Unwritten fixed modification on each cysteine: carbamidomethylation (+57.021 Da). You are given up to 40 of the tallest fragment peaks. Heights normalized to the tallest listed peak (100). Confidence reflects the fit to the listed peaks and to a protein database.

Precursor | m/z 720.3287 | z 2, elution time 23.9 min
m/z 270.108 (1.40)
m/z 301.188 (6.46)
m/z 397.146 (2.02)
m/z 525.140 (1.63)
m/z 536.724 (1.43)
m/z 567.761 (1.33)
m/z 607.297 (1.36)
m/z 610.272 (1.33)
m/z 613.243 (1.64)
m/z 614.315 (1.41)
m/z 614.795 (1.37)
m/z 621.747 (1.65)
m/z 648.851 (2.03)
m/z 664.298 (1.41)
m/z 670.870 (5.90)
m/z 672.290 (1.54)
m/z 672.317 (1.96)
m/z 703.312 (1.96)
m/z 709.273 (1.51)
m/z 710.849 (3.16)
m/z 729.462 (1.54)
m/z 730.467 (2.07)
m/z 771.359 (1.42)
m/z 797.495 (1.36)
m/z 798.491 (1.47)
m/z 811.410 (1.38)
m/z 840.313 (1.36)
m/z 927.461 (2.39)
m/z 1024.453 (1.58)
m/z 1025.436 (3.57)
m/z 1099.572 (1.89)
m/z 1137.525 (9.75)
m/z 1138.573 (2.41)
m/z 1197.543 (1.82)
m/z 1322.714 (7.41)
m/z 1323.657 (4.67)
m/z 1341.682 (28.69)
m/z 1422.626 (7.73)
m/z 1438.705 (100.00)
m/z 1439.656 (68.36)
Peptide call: NQS(+79.97)DADLEALRK
Match probability: 0.90
Mods: phosphorylation on S3; Molecular formula: C55H95N18O25P; Calculated monoisotopic mass: 1438.6453 Da; Matched intensity: 26%; Cleavages seen: 3 of 11; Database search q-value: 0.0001; Source protein: Apoptosis-stimulating of p53 protein 2 (TP53BP2, Q13625); Residues: 712-723; Organism: Homo sapiens; Measured neutral mass: 1438.643 Da; Order taken from the database: N1-Q2, S3-D4, A5-D6, L7-K12
Peak annotations:
m/z 270.108 (1.40) = ?
m/z 301.188 (6.46) = ?
m/z 397.146 (2.02) = ?
m/z 525.140 (1.63) = b4
m/z 536.724 (1.43) = ?
m/z 567.761 (1.33) = ?
m/z 607.297 (1.36) = ?
m/z 610.272 (1.33) = ?
m/z 613.243 (1.64) = ?
m/z 614.315 (1.41) = y11-H3PO4 2+
m/z 614.795 (1.37) = ?
m/z 621.747 (1.65) = ?
m/z 648.851 (2.03) = ?
m/z 664.298 (1.41) = ?
m/z 670.870 (5.90) = ?
m/z 672.290 (1.54) = ?
m/z 672.317 (1.96) = ?
m/z 703.312 (1.96) = ?
m/z 709.273 (1.51) = ?
m/z 710.849 (3.16) = ?
m/z 729.462 (1.54) = y6
m/z 730.467 (2.07) = ?
m/z 771.359 (1.42) = ?
m/z 797.495 (1.36) = ?
m/z 798.491 (1.47) = ?
m/z 811.410 (1.38) = ?
m/z 840.313 (1.36) = ?
m/z 927.461 (2.39) = ?
m/z 1024.453 (1.58) = ?
m/z 1025.436 (3.57) = ?
m/z 1099.572 (1.89) = y10-H3PO4
m/z 1137.525 (9.75) = ?
m/z 1138.573 (2.41) = ?
m/z 1197.543 (1.82) = y10
m/z 1322.714 (7.41) = ?
m/z 1323.657 (4.67) = ?
m/z 1341.682 (28.69) = ?
m/z 1422.626 (7.73) = ?
m/z 1438.705 (100.00) = ?
m/z 1439.656 (68.36) = parent

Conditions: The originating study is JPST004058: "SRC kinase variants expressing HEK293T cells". Material from Homo sapiens was analysed. Recorded for this sample: strain: HEK293T; material: cell lysate; extract: TiO2 phosphopeptide enrichment. Peptides were produced with trypsin as the protease.